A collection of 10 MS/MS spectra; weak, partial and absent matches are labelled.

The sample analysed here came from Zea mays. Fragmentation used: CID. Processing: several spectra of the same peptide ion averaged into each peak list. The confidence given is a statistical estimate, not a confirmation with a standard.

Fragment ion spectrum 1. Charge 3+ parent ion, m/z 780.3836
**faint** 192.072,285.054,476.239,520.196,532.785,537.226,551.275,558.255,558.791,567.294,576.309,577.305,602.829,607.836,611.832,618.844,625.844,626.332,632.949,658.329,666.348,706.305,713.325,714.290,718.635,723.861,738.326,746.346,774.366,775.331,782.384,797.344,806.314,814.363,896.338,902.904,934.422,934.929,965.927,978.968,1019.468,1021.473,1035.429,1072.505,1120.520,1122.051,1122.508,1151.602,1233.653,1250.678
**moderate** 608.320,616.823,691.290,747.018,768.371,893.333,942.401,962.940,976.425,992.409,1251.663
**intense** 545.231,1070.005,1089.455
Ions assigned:
m/z 545.231: y10(2+)
m/z 1089.455: y10
m/z 1070.005: y20(2+)
m/z 616.823: b12-H2O(2+)
m/z 893.333: y8
m/z 962.940: y18(2+)
m/z 992.409: y9
m/z 691.290: y6
m/z 1120.520: y21(2+)
m/z 1250.678: b12
m/z 1019.468: y19(2+)
m/z 1151.602: b11
m/z 1233.653: b12-NH3
m/z 774.366: precursor-H2O(3+)
m/z 567.294: b11-H2O(2+)
m/z 532.785: b10(2+)
m/z 934.929: y17(2+) M+1
m/z 806.314: y7
m/z 576.309: b11(2+)
m/z 934.422: y17(2+)
m/z 558.255: y5-H2O
m/z 625.844: b12(2+)
Interpretation: VTTIGNIVHESVPVSDDEANN[+0.9840]K
Confidence: leaning
Also possible: VTTIGNIVHESVPVSDDEAN[+0.9840]NK, doubtful
These differ only in where the modification sits.

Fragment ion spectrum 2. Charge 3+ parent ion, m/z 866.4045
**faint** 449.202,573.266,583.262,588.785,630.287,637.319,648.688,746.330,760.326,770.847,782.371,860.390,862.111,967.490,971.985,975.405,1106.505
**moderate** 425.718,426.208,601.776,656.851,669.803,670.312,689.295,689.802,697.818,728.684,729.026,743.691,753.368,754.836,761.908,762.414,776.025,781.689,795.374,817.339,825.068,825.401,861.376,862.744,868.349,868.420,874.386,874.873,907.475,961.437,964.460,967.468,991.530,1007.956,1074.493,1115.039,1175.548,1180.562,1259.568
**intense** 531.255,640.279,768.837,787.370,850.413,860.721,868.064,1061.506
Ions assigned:
m/z 850.413: y8
m/z 531.255: y10(2+)
m/z 860.721: precursor-NH3(3+)
m/z 640.279: y6
m/z 1061.506: y10
m/z 768.837: b13(2+)
m/z 874.873: b15(2+) M+1
m/z 689.802: y13-NH3(2+)
m/z 874.386: b15(2+)
m/z 1074.493: b9
m/z 795.374: b7-H2O
m/z 670.312: y12(2+) M+1
m/z 753.368: y7
m/z 964.460: y9
m/z 1175.548: y11
m/z 601.776: b10(2+)
m/z 1259.568: b11
m/z 669.803: y12(2+)
m/z 1007.956: b18(2+)
m/z 760.326: b13-NH3(2+)
m/z 860.390: precursor-H2O(3+)
m/z 583.262: y5
m/z 630.287: b11(2+)
Interpretation: VHSFLNDFNQGYNPNPIGGYGMR
Confidence: fairly confident
Also possible: none close
Modifications: none

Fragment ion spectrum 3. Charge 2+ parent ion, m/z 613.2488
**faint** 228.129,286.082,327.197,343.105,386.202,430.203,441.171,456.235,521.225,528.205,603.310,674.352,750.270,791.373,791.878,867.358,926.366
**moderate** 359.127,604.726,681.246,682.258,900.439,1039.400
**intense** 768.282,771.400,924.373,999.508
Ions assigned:
m/z 768.282: y7
m/z 924.373: y9
m/z 1039.400: y10
m/z 604.726: precursor-NH3(2+)
m/z 681.246: y6
m/z 359.127: b3
m/z 682.258: y6 M+1
m/z 521.225: y5
m/z 867.358: y8
m/z 750.270: y7-H2O
Interpretation: WDGVSC[+57.0215]DSSGR
Confidence: confident
Also possible: none close
Modifications: carbamidomethylation on C6

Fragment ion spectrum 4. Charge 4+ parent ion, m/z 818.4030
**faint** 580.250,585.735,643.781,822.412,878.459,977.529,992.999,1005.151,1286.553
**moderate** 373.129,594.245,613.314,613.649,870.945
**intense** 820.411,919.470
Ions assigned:
m/z 919.470: y17(2+)
m/z 870.945: y16(2+)
m/z 613.649: y17(3+) M+1
m/z 613.314: y17(3+)
m/z 594.245: b10(2+)
m/z 992.999: y18(2+)
m/z 643.781: b11(2+)
m/z 1005.151: y27(3+)
m/z 977.529: y8
m/z 585.735: b10-NH3(2+)
m/z 822.412: y15(2+)
m/z 878.459: y7
m/z 1286.553: b11
Interpretation: WASNAFHNMQVFPPGSGTVHQVNLEYLAR
Confidence: fairly confident
Also possible: none close
Modifications: none

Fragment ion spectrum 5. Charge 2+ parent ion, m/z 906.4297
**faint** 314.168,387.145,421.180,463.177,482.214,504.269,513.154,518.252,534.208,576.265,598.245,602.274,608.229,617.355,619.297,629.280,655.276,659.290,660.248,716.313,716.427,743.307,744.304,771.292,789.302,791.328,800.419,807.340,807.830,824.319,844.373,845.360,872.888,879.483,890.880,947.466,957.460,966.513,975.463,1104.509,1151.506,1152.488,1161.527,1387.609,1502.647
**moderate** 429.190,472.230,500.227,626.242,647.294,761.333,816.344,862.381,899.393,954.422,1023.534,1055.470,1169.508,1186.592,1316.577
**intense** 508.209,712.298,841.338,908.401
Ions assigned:
m/z 1023.534: y9
m/z 1186.592: y10
m/z 626.242: b5
m/z 504.269: y4
m/z 598.245: a5
m/z 789.302: b6
m/z 513.154: b4
m/z 617.355: y5
m/z 879.483: y7
m/z 966.513: y8
m/z 716.427: y6
m/z 608.229: b5-H2O
m/z 771.292: b6-H2O
Interpretation: YSM[+15.9949]DLYGSYVIESLR
Confidence: fairly confident
Also possible: none close
Modifications: oxidation on M3

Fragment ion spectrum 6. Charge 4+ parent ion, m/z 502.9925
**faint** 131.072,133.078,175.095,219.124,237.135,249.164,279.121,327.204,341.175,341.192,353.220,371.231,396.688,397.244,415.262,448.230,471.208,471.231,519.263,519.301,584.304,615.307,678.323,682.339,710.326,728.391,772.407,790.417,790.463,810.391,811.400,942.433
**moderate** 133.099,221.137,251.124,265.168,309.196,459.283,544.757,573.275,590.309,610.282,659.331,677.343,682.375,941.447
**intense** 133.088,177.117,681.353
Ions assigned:
m/z 681.353: y6
m/z 659.331: b7-H2O
m/z 677.343: b7
m/z 610.282: y10(2+)
m/z 544.757: y9(2+)
m/z 251.124: b5-H2O(2+)
m/z 573.275: b6-NH3
m/z 590.309: b6
m/z 941.447: y8
m/z 396.688: y7-H2O(2+)
m/z 790.417: b8
m/z 279.121: internal-MF
m/z 519.263: b5
m/z 219.124: b2-H2O
m/z 448.230: b4
m/z 772.407: b8-H2O
m/z 341.175: y6(2+)
m/z 710.326: y12(2+)
m/z 584.304: y5
m/z 237.135: b2
m/z 471.208: y8(2+)
m/z 810.391: y7
Interpretation: VHPNAASIMFMEPGHSQR
Confidence: confident
Also possible: none close
Modifications: none

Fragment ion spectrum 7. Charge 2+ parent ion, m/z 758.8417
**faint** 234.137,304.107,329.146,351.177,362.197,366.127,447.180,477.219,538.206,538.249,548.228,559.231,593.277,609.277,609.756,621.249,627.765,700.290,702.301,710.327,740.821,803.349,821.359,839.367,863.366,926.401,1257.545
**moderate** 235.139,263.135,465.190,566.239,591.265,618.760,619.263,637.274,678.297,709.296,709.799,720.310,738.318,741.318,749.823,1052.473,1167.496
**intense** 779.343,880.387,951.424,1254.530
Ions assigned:
m/z 880.387: y8
m/z 951.424: y9
m/z 1254.530: y12
m/z 779.343: y7
m/z 678.297: y6
m/z 749.823: precursor-H2O(2+)
m/z 1052.473: y10
m/z 619.263: b6-H2O
m/z 235.139: a2
m/z 637.274: b6
m/z 1167.496: y11
m/z 720.310: b7-H2O
m/z 618.760: y12-H2O(2+)
m/z 566.239: b5
m/z 709.799: y13(2+) M+1
m/z 263.135: b2
m/z 591.265: y5
m/z 709.296: y13(2+)
m/z 465.190: b4
m/z 738.318: b7
m/z 548.228: b5-H2O
m/z 477.219: y4
m/z 700.290: y13-H2O(2+)
m/z 627.765: y12(2+)
m/z 366.127: internal-YSD
m/z 609.277: a6
m/z 821.359: b8-H2O
m/z 839.367: b8
m/z 538.249: a5
m/z 362.197: y3
m/z 863.366: y8-NH3
m/z 447.180: b4-H2O
m/z 710.327: a7
m/z 926.401: b9
m/z 304.107: internal-SDT
Interpretation: VYSDTATTSNDQSK
Confidence: confident
Also possible: none close
Modifications: none

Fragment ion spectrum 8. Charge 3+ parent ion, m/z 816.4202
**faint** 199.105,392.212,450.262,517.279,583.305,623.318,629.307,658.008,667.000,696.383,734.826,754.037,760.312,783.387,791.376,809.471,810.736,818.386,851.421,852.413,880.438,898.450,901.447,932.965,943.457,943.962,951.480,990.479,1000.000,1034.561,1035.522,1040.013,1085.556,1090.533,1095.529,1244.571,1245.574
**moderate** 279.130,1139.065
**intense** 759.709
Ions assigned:
m/z 759.709: y21(3+)
m/z 1139.065: y21(2+)
m/z 279.130: y2
m/z 1040.013: y19(2+)
m/z 990.479: y18(2+)
m/z 783.387: y22(3+)
m/z 1090.533: y20(2+)
m/z 932.965: y17(2+)
m/z 583.305: b6
m/z 450.262: b5-H2O
m/z 901.447: y8
m/z 1245.574: y11 M+1
m/z 1244.571: y11
m/z 392.212: y3
m/z 810.736: precursor-NH3(3+)
m/z 734.826: y13(2+)
m/z 791.376: y14(2+)
Interpretation: VAPTVDAVLLSHPDMMHLGALPY
Confidence: confident
Also possible: none close
Modifications: none

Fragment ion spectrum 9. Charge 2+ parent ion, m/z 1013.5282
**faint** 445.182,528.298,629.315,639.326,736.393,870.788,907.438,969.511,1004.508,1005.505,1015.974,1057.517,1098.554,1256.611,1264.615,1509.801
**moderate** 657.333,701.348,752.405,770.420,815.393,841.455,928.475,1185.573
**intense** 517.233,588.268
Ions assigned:
m/z 517.233: y4
m/z 588.268: y5
m/z 815.393: y7
m/z 657.333: b6
m/z 770.420: b7
m/z 928.475: y8
m/z 1185.573: y10
m/z 841.455: b8
m/z 701.348: y6
m/z 752.405: b7-H2O
m/z 1256.611: y11
m/z 1098.554: b10
m/z 528.298: b5
m/z 969.511: b9
m/z 445.182: internal-SVEE
m/z 907.438: y16(2+)
m/z 1057.517: y9
m/z 1004.508: precursor-H2O(2+)
m/z 1509.801: b14
m/z 639.326: b6-H2O
Interpretation: VISVEELAQELNLAPTHY
Confidence: confident
Also possible: none close
Modifications: none

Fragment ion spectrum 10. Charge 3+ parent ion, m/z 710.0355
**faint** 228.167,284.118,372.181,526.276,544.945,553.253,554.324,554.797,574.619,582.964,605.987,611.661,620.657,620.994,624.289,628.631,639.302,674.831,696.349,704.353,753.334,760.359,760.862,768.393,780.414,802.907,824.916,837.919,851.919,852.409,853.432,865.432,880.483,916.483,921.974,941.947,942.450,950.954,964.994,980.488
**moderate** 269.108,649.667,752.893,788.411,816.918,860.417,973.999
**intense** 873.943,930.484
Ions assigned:
m/z 873.943: b18(2+)
m/z 930.484: b19(2+)
m/z 816.918: b17(2+)
m/z 269.108: y2
m/z 973.999: b20(2+)
m/z 752.893: b15(2+)
m/z 788.411: b16(2+)
m/z 865.432: b18-NH3(2+)
m/z 964.994: b20-H2O(2+)
m/z 696.349: b14(2+)
m/z 704.353: precursor-NH3(3+)
m/z 554.324: b6
m/z 950.954: y19(2+)
m/z 780.414: b8
m/z 980.488: b10
m/z 942.450: y19-NH3(2+)
m/z 921.974: b19-NH3(2+)
m/z 554.797: b11(2+)
m/z 372.181: internal-GNIS
m/z 553.253: y5
m/z 228.167: b2
m/z 674.831: y13(2+)
m/z 624.289: y6
m/z 941.947: y19-H2O(2+)
m/z 284.118: internal-PAD
Interpretation: VKPAASPEAEKPADIAGNISY
Confidence: confident
Also possible: none close
Modifications: none